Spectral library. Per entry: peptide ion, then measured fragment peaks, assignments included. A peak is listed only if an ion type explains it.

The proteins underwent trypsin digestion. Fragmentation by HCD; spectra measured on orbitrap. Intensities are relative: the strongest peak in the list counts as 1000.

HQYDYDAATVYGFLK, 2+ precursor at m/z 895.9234
{110.0718, 1000} = H immonium
{136.0764, 794} = Y immonium
{266.1263, 473} = b2
{120.0814, 423} = F immonium
{147.1136, 335} = y1
{129.1030, 280} = y1-H2O
{249.0999, 232} = b2-NH3
{260.1985, 191} = y2
{464.2896, 171} = y4
{627.3538, 166} = y5
{130.0870, 163} = y1-NH3
{1047.4205, 133} = b9-H2O
{1065.4324, 125} = b9
{893.3459, 111} = b7
{964.3824, 107} = b8
{822.3110, 105} = b6
{368.1616, 101} = YGF internal
{544.2186, 92} = b4
{258.1095, 81} = DAA internal
{407.2654, 80} = y3
{248.1162, 75} = b2-H2O
{101.0713, 74} = Q immonium
{411.1805, 70} = b3-H2O
{827.4729, 62} = y7
{279.0994, 58} = YD internal
{1164.4971, 57} = b10
{1146.4944, 56} = b10-H2O
{201.1245, 56} = TV internal
{429.1906, 55} = b3
{524.2147, 53} = b9-H2O²⁺
{187.0725, 50} = DA internal
{226.1205, 49} = AAT-H2O internal
{726.4219, 47} = y6
{177.1031, 44} = GF-CO internal
{205.0985, 43} = GF internal
{173.1292, 43} = TV-CO internal
{394.1237, 42} = DYD internal
{320.1623, 40} = VYG internal
{407.1562, 39} = QYD internal
{465.1663, 37} = DYDA internal
{533.2189, 36} = b9²⁺
{143.0817, 36} = AA internal
{244.1311, 34} = AAT internal
{707.2780, 34} = b5
{557.1884, 31} = YDYD internal
{1084.5774, 30} = y10
{898.5110, 29} = y8
{238.1324, 27} = a2
{969.5474, 27} = y9
{447.1822, 27} = b7²⁺
{115.0867, 26} = AA-CO internal
ID confidence: very high, 99%